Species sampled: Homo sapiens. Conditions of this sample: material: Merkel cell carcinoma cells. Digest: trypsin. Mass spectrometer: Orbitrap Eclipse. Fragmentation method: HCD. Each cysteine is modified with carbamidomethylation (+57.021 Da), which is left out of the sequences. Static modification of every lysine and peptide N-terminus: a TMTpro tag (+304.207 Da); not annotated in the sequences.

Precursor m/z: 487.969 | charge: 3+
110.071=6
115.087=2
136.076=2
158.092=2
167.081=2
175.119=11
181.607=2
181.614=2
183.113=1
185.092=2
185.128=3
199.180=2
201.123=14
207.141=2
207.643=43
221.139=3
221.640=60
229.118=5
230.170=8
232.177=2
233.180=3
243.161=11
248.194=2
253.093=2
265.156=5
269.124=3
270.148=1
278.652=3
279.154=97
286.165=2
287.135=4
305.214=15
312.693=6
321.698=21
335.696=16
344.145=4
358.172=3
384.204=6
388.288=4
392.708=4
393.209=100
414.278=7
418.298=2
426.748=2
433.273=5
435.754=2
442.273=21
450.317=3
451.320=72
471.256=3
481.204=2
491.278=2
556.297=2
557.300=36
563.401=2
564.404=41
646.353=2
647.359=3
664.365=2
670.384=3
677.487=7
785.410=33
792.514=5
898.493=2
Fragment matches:
y1 451.320
y2 564.404
y3 677.487
y4 792.514
b1 442.273
b1 2+ 221.640
b2 557.300
b2 2+ 279.154
b3 670.384
b3 2+ 335.696
b4 785.410
b4 2+ 393.209
b5 898.493
b2-H2O 2+ 270.148
b4-H2O 2+ 384.204
a1 414.278
internal DL-CO 201.123
internal DL 229.118
internal DLD 344.145
Imm-H 110.071
intact tag 305.214
Plausible peptides:
1. HDLDIIK, 99%
Modifications: only the fixed ones; Molecular formula: C54[13C]14H114N12[15N]4O18; Monoisotopic mass: 1460.8848 Da; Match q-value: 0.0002; Order taken from the database: none